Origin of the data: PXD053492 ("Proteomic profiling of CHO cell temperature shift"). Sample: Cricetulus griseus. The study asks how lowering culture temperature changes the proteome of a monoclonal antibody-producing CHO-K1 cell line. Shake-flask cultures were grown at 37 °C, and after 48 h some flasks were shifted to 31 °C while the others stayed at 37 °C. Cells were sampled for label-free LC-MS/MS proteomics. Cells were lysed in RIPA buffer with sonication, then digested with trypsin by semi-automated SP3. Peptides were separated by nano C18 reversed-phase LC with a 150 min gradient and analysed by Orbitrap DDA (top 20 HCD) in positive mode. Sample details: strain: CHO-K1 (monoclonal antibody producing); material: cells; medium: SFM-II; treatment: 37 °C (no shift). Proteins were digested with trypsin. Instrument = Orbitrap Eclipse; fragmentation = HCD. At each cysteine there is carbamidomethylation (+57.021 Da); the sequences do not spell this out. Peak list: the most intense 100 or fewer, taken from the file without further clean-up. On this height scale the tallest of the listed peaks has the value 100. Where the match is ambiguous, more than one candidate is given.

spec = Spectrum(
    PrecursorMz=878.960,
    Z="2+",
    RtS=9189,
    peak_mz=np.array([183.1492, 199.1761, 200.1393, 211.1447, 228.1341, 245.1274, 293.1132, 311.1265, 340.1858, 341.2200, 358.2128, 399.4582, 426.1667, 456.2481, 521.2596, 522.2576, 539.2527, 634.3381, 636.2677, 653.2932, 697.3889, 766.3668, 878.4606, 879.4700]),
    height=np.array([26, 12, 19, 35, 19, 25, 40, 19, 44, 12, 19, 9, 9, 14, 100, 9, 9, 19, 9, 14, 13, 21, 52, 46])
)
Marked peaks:
y2 311.1265
y4 521.2596
y5 634.3381
b2 228.1341
b3 341.2200
b4 456.2481
b6 766.3668
y2-H2O 293.1132
a2 200.1393
int. IP-CO 183.1492
int. IP 211.1447
int. PF 245.1274
int. PLE 340.1858
int. FIP 358.2128
int. DYF 426.1667
int. IDYF 539.2527
int. PFLPLE 697.3889
Potential peptides: {"NLIDYFIPFLPLEY": "firm"}
Chemical formula: C89H125N15O22; Monoisotopic mass: 1755.9124 Da; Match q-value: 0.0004; Neutral mass: 1755.905 Da; Order taken from the database: N1-L2, Y5-F6, I7-F9, P11-L12, E13-Y14